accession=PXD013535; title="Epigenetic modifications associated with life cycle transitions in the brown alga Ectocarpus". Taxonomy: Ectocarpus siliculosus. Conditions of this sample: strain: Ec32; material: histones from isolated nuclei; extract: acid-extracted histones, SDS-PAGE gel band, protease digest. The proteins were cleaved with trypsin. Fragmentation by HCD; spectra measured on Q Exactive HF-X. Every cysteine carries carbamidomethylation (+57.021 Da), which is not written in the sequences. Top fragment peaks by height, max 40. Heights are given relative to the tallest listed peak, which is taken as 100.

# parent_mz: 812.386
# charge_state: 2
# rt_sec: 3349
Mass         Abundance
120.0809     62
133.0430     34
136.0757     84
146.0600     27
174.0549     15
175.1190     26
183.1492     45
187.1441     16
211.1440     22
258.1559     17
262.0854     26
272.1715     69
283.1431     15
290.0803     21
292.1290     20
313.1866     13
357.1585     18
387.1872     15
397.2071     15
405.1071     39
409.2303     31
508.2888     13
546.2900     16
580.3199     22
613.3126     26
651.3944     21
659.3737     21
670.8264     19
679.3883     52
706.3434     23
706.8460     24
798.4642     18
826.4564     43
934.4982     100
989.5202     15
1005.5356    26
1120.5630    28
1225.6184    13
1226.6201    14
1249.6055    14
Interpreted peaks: 175.12 [y1+ +R], 508.29 [y4+ +YVA], 934.50 [y8+], 1005.54 [y9+ +A], 1120.56 [y10+ +D], 1249.61 [y11+ +E], 357.16 [b3-H2O+], 187.14 [a2+], 405.11 [CED internal], 133.04 [imm C(cam)], 136.08 [imm Y]
Interpretation: LTCEDAPSIEYVAR
Confidence: 90%
Mods: only the fixed ones; Monoisotopic mass: 1622.7610 Da; Bond coverage: 6 of 13